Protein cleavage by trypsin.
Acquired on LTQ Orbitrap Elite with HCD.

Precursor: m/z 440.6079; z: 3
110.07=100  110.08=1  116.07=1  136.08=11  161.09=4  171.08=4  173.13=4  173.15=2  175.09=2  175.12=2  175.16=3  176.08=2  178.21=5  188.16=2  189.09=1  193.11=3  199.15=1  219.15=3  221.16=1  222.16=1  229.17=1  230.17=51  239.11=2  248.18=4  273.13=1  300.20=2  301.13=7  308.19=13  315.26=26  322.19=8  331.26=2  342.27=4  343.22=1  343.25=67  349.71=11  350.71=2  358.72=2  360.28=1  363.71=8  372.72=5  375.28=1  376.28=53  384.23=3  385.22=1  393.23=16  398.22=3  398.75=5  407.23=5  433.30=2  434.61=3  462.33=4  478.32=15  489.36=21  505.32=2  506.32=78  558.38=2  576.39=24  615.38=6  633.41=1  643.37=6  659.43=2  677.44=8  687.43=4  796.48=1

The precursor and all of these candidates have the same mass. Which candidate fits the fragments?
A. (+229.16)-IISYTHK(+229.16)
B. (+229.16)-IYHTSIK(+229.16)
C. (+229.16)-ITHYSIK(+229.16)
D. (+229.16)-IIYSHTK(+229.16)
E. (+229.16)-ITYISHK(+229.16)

Which one? B, (+229.16)-IYHTSIK(+229.16). Looking at matched b and y ions, we get 2 for A, 9 for B, 5 for C, 2 for D and 2 for E.

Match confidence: 0.99
Annotation: {"376.28": "y1", "489.36": "y2", "576.39": "y3", "677.44": "y4", "343.25": "b1", "506.32": "b2", "643.37": "b3", "322.19": "b3++", "372.72": "b4++", "558.38": "y3-H2O", "659.43": "y4-H2O", "796.48": "y5-H2O", "398.75": "y5-H2O++", "363.71": "b4-H2O++", "407.23": "b5-H2O++", "315.26": "a1", "478.32": "a2", "615.38": "a3", "434.61": "precursor-H2O+++", "161.09": "internal TS-CO", "171.08": "internal TS-H2O", "189.09": "internal TS", "239.11": "internal HT", "273.13": "internal YH-CO", "301.13": "internal YH", "110.07": "immonium H", "136.08": "immonium Y", "230.17": "cleaved tag"}